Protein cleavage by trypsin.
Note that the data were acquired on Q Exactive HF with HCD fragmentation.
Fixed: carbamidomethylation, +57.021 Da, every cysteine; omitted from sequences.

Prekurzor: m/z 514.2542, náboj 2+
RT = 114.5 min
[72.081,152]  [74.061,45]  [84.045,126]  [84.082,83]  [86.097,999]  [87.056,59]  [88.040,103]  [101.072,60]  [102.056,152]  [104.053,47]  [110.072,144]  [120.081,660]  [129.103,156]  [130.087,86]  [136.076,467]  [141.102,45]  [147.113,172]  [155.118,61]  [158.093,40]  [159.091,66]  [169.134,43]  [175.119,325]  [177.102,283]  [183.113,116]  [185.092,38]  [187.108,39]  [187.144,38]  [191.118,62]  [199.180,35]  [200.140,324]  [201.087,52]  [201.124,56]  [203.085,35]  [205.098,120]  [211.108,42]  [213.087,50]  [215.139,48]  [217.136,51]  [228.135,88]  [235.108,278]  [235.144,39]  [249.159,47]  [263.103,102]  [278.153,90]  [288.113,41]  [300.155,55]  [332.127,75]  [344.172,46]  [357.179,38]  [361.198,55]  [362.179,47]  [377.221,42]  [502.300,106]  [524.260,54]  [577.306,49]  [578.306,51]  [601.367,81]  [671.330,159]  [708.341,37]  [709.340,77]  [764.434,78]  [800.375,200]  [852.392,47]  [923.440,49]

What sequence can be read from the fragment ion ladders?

For the precursor at m/z 514.2542 in charge state 2+, the neutral mass is 1026.494 Da.

For the y series, read from the C-terminus and start from water plus a proton (19.018):
y1 175.119: +156.101 = R
y2 361.198: +186.079 = W
y3 524.260: +163.062 = Y
y4 671.330: +147.070 = F
y5 800.375: +129.045 = E
Last y -> MH+ (whole peptide): 227.13 = a gap that fits A + R, or L/I + N, or Q + V (order open)

b ions in order from the N-terminus, measured from a proton (1.007):
b2 228.135: +227.128 = a gap that fits A + R, or L/I + N, or Q + V (order open)
b3 357.179: +129.044 = E

These steps get as far as <227.128>EFYWR, leaving the gaps open.

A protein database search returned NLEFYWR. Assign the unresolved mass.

- NL: calculated 227.127, observed 227.128
Total: 1026.492 Da calculated, 1026.494 Da from the precursor.

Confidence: almost certain, 98%
Peaks accounted for: {"immonium E-H2O": 84.045, "immonium L/I": 86.097, "a1": 87.056, "immonium E": 102.056, "immonium F": 120.081, "immonium Y": 136.076, "y1-NH3": 158.093, "immonium W": 159.091, "y1": 175.119, "a2": 200.140, "b2-NH3": 211.108, "b2": 228.135, "y2-NH3": 344.172, "b3": 357.179, "y2": 361.198, "y3": 524.260, "y4": 671.330, "y5": 800.375}